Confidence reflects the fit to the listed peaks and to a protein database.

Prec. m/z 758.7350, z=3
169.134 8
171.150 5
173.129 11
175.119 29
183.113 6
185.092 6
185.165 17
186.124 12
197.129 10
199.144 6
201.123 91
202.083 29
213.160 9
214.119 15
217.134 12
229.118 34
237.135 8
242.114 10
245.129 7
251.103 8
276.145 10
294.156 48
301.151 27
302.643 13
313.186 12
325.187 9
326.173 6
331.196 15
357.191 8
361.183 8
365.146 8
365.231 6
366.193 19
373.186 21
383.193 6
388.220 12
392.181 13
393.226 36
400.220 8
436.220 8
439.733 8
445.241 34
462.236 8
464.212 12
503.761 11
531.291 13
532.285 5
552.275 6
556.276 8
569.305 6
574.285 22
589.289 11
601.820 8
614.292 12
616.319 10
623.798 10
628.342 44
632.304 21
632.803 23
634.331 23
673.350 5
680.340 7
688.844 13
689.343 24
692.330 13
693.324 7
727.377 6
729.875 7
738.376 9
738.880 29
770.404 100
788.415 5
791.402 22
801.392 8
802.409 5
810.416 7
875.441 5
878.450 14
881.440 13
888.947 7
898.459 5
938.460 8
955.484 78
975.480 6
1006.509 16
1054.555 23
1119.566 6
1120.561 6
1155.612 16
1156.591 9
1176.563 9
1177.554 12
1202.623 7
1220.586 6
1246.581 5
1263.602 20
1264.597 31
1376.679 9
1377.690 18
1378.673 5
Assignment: GVHVPGSPFQLTVGQPVEGGPSK
Probability correct: 0.99
Modifications: none
Precursor mass error: +1.2 ppm
Bonds covered: 16 of 22
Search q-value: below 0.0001
Residues the ladder does not order: G1-H3, P5-S7, P21-K23
Identified fragments: 770.40 y(8) | 955.48 y(10) | 294.16 b(3) | 393.23 b(4) | 445.24 y(5) | 1054.56 y(11) | 634.33 b(7) | 574.29 y(6) | 373.19 int. PFQ | 366.19 b(8)(2+) | 1006.51 b(10) | 1155.61 y(12) | 331.20 y(3) | 214.12 y(5)-H2O(2+) | 878.45 b(9) | 881.44 y(9)-NH3 | 313.19 y(3)-H2O | 614.29 int. PGSPFQ | 388.22 y(4) | 503.76 b(10)(2+) | 276.15 b(3)-H2O | 242.11 int. PGS | 616.32 b(7)-H2O | 325.19 int. QPV | 556.28 y(6)-H2O | 357.19 b(8)-H2O(2+) | 601.82 b(12)-H2O(2+) | 439.73 b(9)(2+) | 938.46 y(10)-NH3 | 1202.62 b(12)-H2O | 569.31 y(12)-H2O(2+) | 326.17 int. PVE | 365.23 a(4) | 383.19 int. PVEG | 673.35 y(7) | 898.46 y(9)

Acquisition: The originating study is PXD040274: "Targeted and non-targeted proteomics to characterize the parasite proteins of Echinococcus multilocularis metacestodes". Organism(s): Echinococcus multilocularis. The study characterises the proteome of in vitro grown Echinococcus multilocularis metacestodes, comparing vesicle tissue, vesicle fluid and conditioned culture medium, plus vesicle fluid from infected mice, and uses targeted proteomics to follow uptake of HA-tagged antigen B subunits. The sample: material: metacestode vesicle tissue; method: nanoLC C18, Q Exactive, data-dependent label-free. Proteolysis: trypsin. Tandem mass spectra were obtained by HCD.